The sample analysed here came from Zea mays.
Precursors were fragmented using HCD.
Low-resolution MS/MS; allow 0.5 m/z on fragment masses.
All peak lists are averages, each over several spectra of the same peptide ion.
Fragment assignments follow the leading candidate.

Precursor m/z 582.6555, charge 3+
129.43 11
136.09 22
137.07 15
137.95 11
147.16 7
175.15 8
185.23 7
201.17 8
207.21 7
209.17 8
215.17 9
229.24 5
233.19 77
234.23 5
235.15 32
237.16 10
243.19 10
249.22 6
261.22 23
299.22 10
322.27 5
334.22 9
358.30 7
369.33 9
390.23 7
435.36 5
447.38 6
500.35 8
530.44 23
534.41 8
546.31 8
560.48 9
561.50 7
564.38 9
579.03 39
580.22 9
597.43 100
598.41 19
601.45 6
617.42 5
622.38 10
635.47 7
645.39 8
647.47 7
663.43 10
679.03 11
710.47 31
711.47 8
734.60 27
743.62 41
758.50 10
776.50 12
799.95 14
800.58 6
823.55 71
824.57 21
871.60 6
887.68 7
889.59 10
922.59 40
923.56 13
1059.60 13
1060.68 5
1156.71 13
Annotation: 175.15 [y1], 369.33 [y3], 185.23 [y3(2+)], 500.35 [y4], 597.43 [y5], 299.22 [y5(2+)], 710.47 [y6], 823.55 [y7], 922.59 [y8], 1059.60 [y9], 530.44 [y9(2+)], 1156.71 [y10], 579.03 [y10(2+)], 622.38 [y11(2+)], 679.03 [y12(2+)], 743.62 [y13(2+)], 799.95 [y14(2+)], 261.22 [b2], 390.23 [b3], 215.17 [y2-NH3], 734.60 [y13-H2O(2+)], 243.19 [b2-H2O], 233.19 [a2], 598.41 [y5 M+1], 711.47 [y6 M+1], 1060.68 [y9 M+1]
Peptide matches: {"FLELSPHVLIPMHGR": 0.99}
PTMs: none | Bond coverage: 13 of 14